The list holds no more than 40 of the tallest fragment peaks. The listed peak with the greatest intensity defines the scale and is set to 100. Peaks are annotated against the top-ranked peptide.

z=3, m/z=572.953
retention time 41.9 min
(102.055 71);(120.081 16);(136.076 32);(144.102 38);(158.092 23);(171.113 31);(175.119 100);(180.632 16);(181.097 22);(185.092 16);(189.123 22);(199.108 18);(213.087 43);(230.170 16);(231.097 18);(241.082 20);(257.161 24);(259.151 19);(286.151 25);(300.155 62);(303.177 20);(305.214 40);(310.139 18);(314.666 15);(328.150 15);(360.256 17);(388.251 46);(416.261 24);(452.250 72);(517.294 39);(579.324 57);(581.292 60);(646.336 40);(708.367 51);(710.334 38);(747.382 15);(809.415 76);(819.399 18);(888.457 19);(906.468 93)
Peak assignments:
ion	m/z
y1 +R	175.119
y2 +Q	303.177
y3 +L	416.261
y4 +Y	579.324
y5 +E	708.367
y6 +T	809.415
y7 +P	906.468
b1 +[+304.2071]-M[+15.9949]	452.250
b2 +E	581.292
b3 +E	710.334
y1-NH3	158.092
y2-NH3	286.151
y7-H2O	888.457
b2-CH4SO	517.294
b3-CH4SO	646.336
b4-CH4SO	747.382
internal TP-CO	171.113
internal TP-H2O	181.097
internal TP	199.108
internal ET-H2O	213.087
internal ET	231.097
internal TPT	300.155
internal ETP-H2O	310.139
internal ETP	328.150
imm. E	102.055
imm. Y	136.076
whole tag	305.214
Peptide matches:
* [+304.2071]-M[+15.9949]EETPTEYLQR [99%]
Explained intensity: 80%
Bonds covered: 10 of 10
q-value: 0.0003
Source protein: ATP-binding cassette sub-family F member 1 (ABCF1, Q8NE71)
Precursor neutral mass: 1715.837 Da
Order not shown by the fragments: none

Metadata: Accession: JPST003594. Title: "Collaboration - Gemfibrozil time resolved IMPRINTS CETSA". Species: Homo sapiens. Sample conditions: strain: PC3; fraction: 18. Proteolysis: trypsin. Acquisition: HCD on Q Exactive.